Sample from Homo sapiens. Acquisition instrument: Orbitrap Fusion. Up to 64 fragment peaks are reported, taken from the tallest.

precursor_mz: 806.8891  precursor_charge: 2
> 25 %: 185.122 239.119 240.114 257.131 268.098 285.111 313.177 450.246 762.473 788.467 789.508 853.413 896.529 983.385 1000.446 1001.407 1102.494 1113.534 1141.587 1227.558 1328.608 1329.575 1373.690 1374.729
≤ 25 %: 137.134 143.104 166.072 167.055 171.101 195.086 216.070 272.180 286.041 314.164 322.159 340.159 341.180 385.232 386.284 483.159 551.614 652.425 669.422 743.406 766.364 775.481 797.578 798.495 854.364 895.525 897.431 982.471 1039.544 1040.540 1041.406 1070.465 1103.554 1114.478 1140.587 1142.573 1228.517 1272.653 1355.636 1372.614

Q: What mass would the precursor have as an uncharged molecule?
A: The value is 1611.764 Da, the product of (m/z − 1.00728) and 2.

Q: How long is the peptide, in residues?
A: The peptide is 14 residues long.

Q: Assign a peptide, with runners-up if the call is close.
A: GLSQNLFSNSDHQR(+10) - very high

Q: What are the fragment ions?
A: y1 185.12, y2 313.18, y3 450.25, y6 766.36, y8-H2O 982.47, y8-NH3 983.39, y8 1000.45, y9 1113.53, y10 1227.56, y11 1355.64

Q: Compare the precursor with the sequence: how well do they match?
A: With a calculated m/z of 806.8887, the error comes to +0.5 ppm.

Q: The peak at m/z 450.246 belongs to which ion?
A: Identity of m/z 450.246: y3 - the last 3 residues (HQR), charge 1+.

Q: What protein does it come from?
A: Spindle assembly abnormal protein 6 homolog (SASS6, Q6UVJ0), residues 613 to 626.

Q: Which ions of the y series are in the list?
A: y1, y2, y3, y6, y8, y9, y10 and y11.